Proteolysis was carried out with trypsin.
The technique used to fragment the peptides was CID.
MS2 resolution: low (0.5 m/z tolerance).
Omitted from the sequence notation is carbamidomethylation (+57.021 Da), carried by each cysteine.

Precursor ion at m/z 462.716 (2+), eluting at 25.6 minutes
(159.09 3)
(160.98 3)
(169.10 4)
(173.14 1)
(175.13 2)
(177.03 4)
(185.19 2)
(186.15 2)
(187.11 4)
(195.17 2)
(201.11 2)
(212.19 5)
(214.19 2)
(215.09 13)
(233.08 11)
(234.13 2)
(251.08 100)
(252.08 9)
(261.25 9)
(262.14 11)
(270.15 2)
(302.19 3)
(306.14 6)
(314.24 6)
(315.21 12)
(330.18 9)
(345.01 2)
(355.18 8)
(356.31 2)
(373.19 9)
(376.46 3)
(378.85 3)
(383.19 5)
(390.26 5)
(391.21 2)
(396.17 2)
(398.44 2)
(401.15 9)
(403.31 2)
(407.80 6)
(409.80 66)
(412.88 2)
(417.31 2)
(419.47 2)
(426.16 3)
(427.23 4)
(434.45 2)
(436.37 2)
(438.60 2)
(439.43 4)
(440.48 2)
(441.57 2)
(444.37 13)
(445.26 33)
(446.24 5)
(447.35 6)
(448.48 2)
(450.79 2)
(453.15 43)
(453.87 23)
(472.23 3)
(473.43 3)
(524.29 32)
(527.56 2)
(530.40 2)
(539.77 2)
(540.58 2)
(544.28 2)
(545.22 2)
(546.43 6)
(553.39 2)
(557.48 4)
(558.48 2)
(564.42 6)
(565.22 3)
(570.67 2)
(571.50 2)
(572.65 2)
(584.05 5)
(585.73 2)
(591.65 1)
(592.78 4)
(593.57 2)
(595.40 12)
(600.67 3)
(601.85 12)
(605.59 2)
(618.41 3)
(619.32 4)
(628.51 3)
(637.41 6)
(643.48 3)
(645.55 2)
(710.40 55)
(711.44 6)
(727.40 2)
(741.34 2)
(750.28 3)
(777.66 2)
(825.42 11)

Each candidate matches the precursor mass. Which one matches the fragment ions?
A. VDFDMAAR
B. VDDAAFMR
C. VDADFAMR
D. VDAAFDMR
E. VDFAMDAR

B. Matched ions (b and y): 8 for A, 16 for B, 12 for C, 9 for D and 8 for E.

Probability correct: 99%
Marked peaks: 187.11 [a2], 215.09 [b2], 302.19 [a3], 306.14 [y2], 330.18 [b3], 373.19 [a4], 383.19 [b4-H2O], 401.15 [b4], 453.15 [y3], 453.87 [parent-H2O^2], 472.23 [b5], 524.29 [y4], 595.40 [y5], 619.32 [b6], 710.40 [y6], 711.44 [y6 13C], 750.28 [b7], 825.42 [y7]